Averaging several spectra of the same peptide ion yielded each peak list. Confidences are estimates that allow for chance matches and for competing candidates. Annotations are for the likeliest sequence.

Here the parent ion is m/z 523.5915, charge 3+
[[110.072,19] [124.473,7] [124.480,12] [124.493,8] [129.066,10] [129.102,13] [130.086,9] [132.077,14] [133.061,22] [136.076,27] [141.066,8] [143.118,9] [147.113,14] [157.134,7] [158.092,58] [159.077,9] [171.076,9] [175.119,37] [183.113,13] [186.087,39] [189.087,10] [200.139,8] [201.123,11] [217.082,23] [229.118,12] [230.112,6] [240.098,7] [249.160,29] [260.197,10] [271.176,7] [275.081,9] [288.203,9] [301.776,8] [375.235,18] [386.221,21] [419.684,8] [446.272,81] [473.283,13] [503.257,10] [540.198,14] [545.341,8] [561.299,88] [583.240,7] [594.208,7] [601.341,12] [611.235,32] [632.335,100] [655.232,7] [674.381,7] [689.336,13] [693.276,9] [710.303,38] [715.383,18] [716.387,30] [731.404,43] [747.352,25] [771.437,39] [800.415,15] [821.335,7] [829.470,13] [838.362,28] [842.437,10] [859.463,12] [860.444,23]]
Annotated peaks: 175.119 is y1, 288.203 is y2, 375.235 is y3, 446.272 is y4, 561.299 is y5, 632.335 is y6, 731.404 is y7, 859.463 is y8, 275.081 is b2, 540.198 is b4, 611.235 is b5, 710.303 is b6, 838.362 is b7, 419.684 is b7^2, 158.092 is y1-NH3, 271.176 is y2-NH3, 842.437 is y8-NH3, 594.208 is b5-NH3, 693.276 is b6-NH3, 821.335 is b7-NH3, 583.240 is a5, 141.066 is int AS-H2O, 159.077 is int AS, 183.113 is int SI-H2O, 201.123 is int SI, 110.072 is immonium H
Interpretation: NC[+57.0215]QHAVQVADASIR [99%]
Modified residues: carbamidomethylation on C2
Monoisotopic mass: 1567.7525 Da
Share of listed intensity explained: 54%
From protein: Inner membrane ABC transporter ATP-binding protein YddA (yddA, P31826)
Location: 362-375
Organism: Escherichia coli
Order not fixed by the main ion series: N1-C2, Q3-H4

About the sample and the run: Species sampled: Escherichia coli. Fragmentation: HCD.